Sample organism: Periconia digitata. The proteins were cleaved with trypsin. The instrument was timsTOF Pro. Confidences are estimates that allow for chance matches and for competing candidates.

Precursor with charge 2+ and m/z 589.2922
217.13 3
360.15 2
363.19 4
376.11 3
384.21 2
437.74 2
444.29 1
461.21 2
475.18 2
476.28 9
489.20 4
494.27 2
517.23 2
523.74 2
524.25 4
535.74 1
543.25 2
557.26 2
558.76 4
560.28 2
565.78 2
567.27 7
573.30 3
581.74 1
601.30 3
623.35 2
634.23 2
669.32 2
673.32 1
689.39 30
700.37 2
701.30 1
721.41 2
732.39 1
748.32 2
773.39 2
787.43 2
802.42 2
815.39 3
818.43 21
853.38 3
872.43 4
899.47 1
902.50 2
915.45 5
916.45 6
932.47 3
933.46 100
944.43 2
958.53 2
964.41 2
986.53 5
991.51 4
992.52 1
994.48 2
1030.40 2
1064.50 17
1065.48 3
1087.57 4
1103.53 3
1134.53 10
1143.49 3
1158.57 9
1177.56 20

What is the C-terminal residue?
R = arginine.

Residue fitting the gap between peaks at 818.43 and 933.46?
gap=115.03; residue=aspartate (D); residue mass=115.03

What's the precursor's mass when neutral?
It comes to 1176.570 Da, via (m/z − 1.00728) × 2.

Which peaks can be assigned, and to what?
476.28 y4, 689.39 y6 +VN, 818.43 y7 +E, 933.46 y8 +D, 1064.50 y9 +M, 360.15 b3 +LMD, 489.20 b4 +E, 815.39 b7 +VNL, 573.30 y5-NH3, 915.45 y8-H2O, 523.74 y9-H2O^2, 217.13 a2, 376.11 int MDE, 475.18 int MDEV

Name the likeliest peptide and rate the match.
1) LMDEVNLSTR (confidence 0.99)

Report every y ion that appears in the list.
y4, y6, y7, y8 and y9.

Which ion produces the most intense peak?
m/z: 933.46 | Ion: y8 | Description: the last 8 residues (DEVNLSTR), charge 1+